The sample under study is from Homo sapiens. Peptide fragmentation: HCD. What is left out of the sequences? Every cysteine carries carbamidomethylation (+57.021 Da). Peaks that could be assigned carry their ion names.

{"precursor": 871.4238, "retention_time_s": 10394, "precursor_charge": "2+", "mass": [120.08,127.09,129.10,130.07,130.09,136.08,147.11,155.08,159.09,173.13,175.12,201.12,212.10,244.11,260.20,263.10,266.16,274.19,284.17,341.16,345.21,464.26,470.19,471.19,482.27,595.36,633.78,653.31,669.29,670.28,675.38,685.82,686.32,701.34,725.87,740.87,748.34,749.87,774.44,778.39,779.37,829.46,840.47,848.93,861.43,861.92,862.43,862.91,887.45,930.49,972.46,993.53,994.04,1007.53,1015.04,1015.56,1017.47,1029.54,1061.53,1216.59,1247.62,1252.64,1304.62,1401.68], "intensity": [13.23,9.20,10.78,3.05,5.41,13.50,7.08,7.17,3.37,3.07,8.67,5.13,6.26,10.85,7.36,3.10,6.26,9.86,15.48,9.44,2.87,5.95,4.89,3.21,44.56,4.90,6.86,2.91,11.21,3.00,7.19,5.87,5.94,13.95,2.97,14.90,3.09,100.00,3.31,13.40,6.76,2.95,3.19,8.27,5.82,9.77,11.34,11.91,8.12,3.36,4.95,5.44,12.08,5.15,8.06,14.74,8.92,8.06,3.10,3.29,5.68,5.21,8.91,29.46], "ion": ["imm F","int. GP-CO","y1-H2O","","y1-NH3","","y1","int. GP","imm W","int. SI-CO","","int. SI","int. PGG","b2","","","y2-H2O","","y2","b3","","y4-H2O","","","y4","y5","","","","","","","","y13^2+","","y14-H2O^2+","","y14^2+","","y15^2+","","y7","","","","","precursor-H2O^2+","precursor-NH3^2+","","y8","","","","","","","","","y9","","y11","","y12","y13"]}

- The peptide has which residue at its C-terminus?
  Residue: lysine (K).

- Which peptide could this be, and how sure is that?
  WGPPGGEMTFSIPTHK (almost certain)

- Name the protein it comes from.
  Far upstream element-binding protein 2 (KHSRP, Q92945), residues 420 to 435.

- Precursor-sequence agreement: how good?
  m/z (calc) = 871.4220; error = +2.1 ppm.